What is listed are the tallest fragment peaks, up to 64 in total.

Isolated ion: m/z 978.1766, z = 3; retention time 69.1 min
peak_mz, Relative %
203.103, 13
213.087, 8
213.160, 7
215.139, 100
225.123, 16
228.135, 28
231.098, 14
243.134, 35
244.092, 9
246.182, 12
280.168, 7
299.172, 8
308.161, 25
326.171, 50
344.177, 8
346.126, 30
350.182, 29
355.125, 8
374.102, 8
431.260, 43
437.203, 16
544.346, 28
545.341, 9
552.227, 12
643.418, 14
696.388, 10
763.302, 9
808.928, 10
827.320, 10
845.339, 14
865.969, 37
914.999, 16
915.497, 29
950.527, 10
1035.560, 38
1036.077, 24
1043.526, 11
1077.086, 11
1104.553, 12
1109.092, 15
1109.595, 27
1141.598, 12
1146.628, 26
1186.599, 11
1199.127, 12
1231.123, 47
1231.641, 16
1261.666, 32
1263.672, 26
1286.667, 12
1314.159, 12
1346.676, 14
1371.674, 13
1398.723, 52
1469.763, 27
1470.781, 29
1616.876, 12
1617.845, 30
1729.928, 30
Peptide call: ELTEDQM(+15.99)LGAVLFAHDEFQVVINAVK
Chance of being right: 0.99
Other possibilities: none
Modified residues: oxidation on M7
Formula: C131H206N32O42S
Calculated monoisotopic mass: 2931.4688 Da
Error: +13.3 ppm
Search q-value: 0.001
Residues whose order the peaks leave open: E1-L2, E4-Q6, L8-G9, D16-V20, N23-A24, V25-K26
Interpreted peaks: 215.14 (a2); 1398.72 (y12); 326.17 (b3-H2O); 431.26 (y4); 1035.56 (y19^2); 243.13 (b2); 1261.67 (y11); 1729.93 (y15); 346.13 (internal-TED); 915.50 (y16^2 iso1); 228.14 (internal-QV); 544.35 (y5); 1109.60 (y20^2 iso1); 1469.76 (y13); 915.00 (y16^2); 225.12 (b2-H2O); 1109.09 (y20^2); 845.34 (b7-H2O); 643.42 (y6); 231.10 (internal-TE); 203.10 (internal-TE-CO); 246.18 (y2); 1077.09 (y20-CH4SO^2); 950.53 (y17^2); 808.93 (y14^2); 244.09 (internal-DQ); 213.09 (internal-TE-H2O); 344.18 (b3); 299.17 (internal-INA); 213.16 (internal-VL)

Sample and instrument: Proteins were digested with trypsin. Acquisition was done on Q Exactive.